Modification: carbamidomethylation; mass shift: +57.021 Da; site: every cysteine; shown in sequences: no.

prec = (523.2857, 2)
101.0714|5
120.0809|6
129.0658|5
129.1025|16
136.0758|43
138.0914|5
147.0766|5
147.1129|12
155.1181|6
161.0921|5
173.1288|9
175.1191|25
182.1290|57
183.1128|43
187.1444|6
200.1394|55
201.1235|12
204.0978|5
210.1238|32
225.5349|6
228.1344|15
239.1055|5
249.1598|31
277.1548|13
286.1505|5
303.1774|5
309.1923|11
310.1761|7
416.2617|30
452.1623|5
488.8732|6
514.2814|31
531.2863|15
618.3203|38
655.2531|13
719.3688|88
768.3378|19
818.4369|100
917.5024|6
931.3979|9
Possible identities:
  QVVTSDLQR	99%
Formula: C43H76N14O16
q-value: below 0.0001
Stretches of unproven order: none
Annotated peaks: y1 175.1191, y2 303.1774, y3 416.2617, y4 531.2863, y5 618.3203, y6 719.3688, y7 818.4369, y8 917.5024, b2 228.1344, y2-NH3 286.1505, b2-H2O 210.1238, b3-H2O 309.1923, b3-NH3 310.1761, a1 101.0714, a2 200.1394, precursor-H2O++ 514.2814, internal VT-CO 173.1288, internal VT-H2O 183.1128, internal VT 201.1235

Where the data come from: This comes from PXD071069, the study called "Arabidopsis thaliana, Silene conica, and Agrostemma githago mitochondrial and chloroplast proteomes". Protease for the digest: trypsin. Instrument used: Q Exactive HF. Fragmentation used: HCD.